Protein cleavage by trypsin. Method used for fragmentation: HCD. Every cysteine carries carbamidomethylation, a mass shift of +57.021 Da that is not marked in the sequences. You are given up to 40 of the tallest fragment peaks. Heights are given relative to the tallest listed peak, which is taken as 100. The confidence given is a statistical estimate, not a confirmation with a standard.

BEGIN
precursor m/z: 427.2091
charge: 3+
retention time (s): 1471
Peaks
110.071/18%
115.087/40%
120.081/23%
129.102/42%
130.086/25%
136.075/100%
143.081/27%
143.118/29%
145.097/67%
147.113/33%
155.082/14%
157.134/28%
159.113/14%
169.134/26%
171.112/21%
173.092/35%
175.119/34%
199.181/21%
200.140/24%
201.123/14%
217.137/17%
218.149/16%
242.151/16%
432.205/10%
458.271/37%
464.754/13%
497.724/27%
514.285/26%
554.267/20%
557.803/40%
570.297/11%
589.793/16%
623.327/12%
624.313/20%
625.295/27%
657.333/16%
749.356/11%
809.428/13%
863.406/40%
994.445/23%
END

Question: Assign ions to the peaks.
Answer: 147.113 is y1, 218.149 is y2, 749.356 is y6, 863.406 is y7, 432.205 is y7^2, 994.445 is y8, 497.724 is y8^2, 554.267 is y9^2, 589.793 is y10^2, 173.092 is b2, 129.102 is y1-H2O, 130.086 is y1-NH3, 200.140 is y2-H2O, 201.123 is y2-NH3, 155.082 is b2-H2O, 145.097 is a2

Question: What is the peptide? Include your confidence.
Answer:
1) TALMNMDREAK (0.99)

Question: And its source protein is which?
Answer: Cadherin-20 (CDH20, Q9HBT6, Homo sapiens), residues 225 to 235; the same sequence is also encoded elsewhere (other genes: 1).

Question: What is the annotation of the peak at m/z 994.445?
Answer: The signal at m/z 994.445 is annotated y8: the last 8 residues (MNMDREAK), charge 1+.

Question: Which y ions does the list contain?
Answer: y1, y2, y6, y7, y8, y9 and y10.